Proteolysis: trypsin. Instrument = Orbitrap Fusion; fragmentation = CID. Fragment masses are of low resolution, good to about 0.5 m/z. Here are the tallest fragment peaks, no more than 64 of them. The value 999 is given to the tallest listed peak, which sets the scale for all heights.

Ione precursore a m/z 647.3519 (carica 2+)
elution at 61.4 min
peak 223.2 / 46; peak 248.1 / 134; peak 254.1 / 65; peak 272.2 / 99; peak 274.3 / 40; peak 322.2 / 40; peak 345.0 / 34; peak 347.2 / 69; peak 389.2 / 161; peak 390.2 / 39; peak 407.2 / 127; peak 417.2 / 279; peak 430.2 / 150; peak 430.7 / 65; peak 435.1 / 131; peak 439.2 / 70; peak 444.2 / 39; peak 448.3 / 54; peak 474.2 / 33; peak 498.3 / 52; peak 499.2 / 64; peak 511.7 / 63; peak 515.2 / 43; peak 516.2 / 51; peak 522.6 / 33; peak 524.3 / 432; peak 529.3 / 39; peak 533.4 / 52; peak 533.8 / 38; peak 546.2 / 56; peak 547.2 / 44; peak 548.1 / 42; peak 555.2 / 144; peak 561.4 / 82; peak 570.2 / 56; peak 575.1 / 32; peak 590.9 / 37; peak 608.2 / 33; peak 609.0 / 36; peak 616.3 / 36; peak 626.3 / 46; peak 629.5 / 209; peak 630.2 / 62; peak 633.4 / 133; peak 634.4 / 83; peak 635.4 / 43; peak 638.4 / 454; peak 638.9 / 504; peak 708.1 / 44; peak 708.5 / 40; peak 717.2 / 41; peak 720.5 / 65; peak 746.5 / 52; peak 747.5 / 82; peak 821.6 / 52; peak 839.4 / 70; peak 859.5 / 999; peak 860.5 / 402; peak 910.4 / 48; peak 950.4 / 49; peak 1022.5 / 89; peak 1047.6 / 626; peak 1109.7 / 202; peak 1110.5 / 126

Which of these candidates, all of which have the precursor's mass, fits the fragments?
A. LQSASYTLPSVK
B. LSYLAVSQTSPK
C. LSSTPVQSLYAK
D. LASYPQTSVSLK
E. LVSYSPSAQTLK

LASYPQTSVSLK, labeled D. Matched b and y ions stand at 2 for A, 4 for B, 3 for C, 12 for D and 1 for E.

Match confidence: almost certain, 99%
Assignments:
254.1  b(3)-18
272.2  b(3)
347.2  y(3)
407.2  a(4)
417.2  b(4)-18
430.2  y(8)^2+
435.1  b(4)
516.2  y(5)-17
533.4  y(5)
555.2  y(10)^2+
590.9  y(11)^2+
616.3  y(6)-18
634.4  y(6)
635.4  y(6) isotope
638.4  precursor-18^2+
859.5  y(8)
860.5  y(8) isotope
1022.5  y(9)
1109.7  y(10)
1110.5  y(10) isotope